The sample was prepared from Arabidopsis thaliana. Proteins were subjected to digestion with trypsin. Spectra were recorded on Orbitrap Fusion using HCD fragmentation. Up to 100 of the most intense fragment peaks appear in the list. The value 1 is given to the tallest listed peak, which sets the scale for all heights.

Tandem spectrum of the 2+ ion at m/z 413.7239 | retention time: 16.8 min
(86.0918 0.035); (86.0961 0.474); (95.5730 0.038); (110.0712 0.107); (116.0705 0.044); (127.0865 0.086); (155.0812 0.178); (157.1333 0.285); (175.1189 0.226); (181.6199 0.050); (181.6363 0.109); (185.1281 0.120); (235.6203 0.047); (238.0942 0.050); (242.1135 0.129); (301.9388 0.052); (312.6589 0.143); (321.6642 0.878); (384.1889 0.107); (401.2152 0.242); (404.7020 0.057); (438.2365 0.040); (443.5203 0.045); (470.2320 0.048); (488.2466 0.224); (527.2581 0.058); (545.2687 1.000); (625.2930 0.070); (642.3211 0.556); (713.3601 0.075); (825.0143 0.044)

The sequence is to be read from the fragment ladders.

Since the precursor at m/z 413.7239 has charge 2+, its neutral mass is 825.433 Da.

y series, C-terminal end first, starting from the mass of water plus a proton (19.018):
y1 175.1189: +156.1011 = R
y3 401.2152: +226.0963 = a gap (could be E + P, in either order)
y4 488.2466: +87.0314 = S
y5 545.2687: +57.0221 = G
y6 642.3211: +97.0524 = P
y7 713.3601: +71.0390 = A
The gap from the last y ion to the whole peptide (MH+) is 113.08, which corresponds to L/I

The steps fix LAPGS(226.0963 Da)R, where a mass stands for residues that they leave open. Mass does not tell L from I, so L stands for either.

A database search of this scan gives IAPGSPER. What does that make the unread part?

Gap 226.0963 -> PE (226.095)
Whole peptide: calculated 825.434 Da, measured 825.433.

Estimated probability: 99%
Peak identities: 545.2687 -> y5; 321.6642 -> y6²⁺; 642.3211 -> y6; 86.0961 -> imm. L/I; 157.1333 -> a2; 401.2152 -> y3; 175.1189 -> y1; 488.2466 -> y4; 155.0812 -> PG internal; 312.6589 -> y6-H2O²⁺; 242.1135 -> PGS internal; 185.1281 -> b2; 384.1889 -> y3-NH3; 127.0865 -> PG-CO internal; 713.3601 -> y7; 625.2930 -> y6-NH3; 527.2581 -> y5-H2O; 470.2320 -> y4-H2O; 235.6203 -> y4-H2O²⁺